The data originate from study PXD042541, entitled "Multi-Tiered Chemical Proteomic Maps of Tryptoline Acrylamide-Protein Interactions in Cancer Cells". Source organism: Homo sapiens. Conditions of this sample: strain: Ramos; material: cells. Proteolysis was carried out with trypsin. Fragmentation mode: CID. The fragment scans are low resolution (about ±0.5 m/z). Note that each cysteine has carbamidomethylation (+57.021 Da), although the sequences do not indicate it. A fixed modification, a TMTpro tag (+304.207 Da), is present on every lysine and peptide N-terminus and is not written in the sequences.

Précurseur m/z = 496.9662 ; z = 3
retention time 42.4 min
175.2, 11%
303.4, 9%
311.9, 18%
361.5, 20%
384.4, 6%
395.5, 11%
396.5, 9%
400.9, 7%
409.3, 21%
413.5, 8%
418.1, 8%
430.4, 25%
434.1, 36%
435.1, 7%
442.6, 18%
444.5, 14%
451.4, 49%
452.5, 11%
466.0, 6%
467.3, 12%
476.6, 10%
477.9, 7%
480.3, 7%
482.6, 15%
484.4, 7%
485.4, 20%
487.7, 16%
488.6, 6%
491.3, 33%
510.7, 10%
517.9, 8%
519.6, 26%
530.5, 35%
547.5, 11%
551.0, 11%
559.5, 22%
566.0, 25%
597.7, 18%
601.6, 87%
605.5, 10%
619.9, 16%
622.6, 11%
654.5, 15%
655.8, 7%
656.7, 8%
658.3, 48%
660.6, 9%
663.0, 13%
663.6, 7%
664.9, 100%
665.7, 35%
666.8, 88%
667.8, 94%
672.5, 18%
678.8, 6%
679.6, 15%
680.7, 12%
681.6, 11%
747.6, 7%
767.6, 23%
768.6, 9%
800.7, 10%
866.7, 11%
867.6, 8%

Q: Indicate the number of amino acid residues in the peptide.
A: The peptide is 10 residues long.

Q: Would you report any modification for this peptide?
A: No, none.

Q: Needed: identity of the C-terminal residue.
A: The residue is arginine (R).

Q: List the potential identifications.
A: RLNEIEAALR (prob. 99%)

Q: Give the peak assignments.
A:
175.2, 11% y1
303.4, 9% ?
311.9, 18% ?
361.5, 20% ?
384.4, 6% ?
395.5, 11% ?
396.5, 9% ?
400.9, 7% ?
409.3, 21% b4^2
413.5, 8% y4-17
418.1, 8% ?
430.4, 25% y4
434.1, 36% ?
435.1, 7% ?
442.6, 18% ?
444.5, 14% ?
451.4, 49% ?
452.5, 11% ?
466.0, 6% b5^2
467.3, 12% ?
476.6, 10% ?
477.9, 7% ?
480.3, 7% ?
482.6, 15% ?
484.4, 7% ?
485.4, 20% ?
487.7, 16% ?
488.6, 6% ?
491.3, 33% prec-18^3
510.7, 10% ?
517.9, 8% ?
519.6, 26% ?
530.5, 35% b6^2
547.5, 11% ?
551.0, 11% ?
559.5, 22% y5
566.0, 25% b7^2
597.7, 18% ?
601.6, 87% b8^2
605.5, 10% ?
619.9, 16% ?
622.6, 11% ?
654.5, 15% ?
655.8, 7% ?
656.7, 8% ?
658.3, 48% b9^2
660.6, 9% a3
663.0, 13% ?
663.6, 7% ?
664.9, 100% ?
665.7, 35% ?
666.8, 88% ?
667.8, 94% ?
672.5, 18% y6
678.8, 6% ?
679.6, 15% ?
680.7, 12% ?
681.6, 11% ?
747.6, 7% ?
767.6, 23% ?
768.6, 9% ?
800.7, 10% b4-17
866.7, 11% ?
867.6, 8% ?

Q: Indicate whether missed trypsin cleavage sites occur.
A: The missed-cleavage count is 1, with no cut after R1.